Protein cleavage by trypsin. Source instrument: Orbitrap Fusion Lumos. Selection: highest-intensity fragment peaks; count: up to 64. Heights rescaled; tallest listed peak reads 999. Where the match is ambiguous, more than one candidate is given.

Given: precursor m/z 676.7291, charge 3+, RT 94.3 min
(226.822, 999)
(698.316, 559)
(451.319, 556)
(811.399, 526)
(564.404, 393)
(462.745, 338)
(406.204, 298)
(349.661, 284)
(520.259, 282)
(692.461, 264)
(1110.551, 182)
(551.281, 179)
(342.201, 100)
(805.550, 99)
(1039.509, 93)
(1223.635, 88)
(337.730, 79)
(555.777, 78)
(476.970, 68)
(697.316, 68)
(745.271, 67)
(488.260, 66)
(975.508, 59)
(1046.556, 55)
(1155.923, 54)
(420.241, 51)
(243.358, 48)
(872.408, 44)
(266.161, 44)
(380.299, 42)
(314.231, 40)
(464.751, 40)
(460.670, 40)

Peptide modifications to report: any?
Yes, namely a TMTpro tag on the N-terminus, oxidation on M3 and a TMTpro tag on K12.

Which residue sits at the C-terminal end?
Residue: lysine (K).

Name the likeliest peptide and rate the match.
(+304.21)-DMM(+15.99)LLDALIQLK(+304.21) [high]

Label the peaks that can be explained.
698.316: b3
451.319: y1
811.399: b4
564.404: y2
692.461: y3
1110.551: b7
551.281: b2
342.201: internal LLD
805.550: y4
1039.509: b6
1223.635: b8
975.508: b6-CH4SO
1046.556: b7-CH4SO
420.241: b1

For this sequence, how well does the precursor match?
Since the calculated m/z is 676.7291, the error works out to -0.1 ppm.